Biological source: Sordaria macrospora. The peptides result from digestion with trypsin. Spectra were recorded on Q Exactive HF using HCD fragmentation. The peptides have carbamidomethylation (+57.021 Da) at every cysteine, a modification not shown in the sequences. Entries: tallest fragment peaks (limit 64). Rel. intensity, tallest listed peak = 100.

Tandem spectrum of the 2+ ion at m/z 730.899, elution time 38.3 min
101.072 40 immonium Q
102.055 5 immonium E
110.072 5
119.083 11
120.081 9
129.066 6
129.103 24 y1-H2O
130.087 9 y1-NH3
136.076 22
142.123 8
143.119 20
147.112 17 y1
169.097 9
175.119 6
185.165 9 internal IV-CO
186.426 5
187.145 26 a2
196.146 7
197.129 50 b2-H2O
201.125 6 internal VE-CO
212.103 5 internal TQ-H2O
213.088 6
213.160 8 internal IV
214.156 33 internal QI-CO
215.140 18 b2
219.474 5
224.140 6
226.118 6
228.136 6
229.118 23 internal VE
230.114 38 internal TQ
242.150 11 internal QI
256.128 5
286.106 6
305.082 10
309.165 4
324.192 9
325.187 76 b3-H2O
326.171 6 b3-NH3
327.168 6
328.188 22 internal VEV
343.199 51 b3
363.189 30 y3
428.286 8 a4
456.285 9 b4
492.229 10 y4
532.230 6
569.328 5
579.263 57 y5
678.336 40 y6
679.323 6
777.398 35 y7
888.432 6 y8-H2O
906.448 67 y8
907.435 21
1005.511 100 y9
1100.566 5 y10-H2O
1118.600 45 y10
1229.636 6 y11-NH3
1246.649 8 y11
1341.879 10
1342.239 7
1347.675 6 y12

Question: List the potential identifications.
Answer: ITQIVEVVSESEK (confidence 0.99)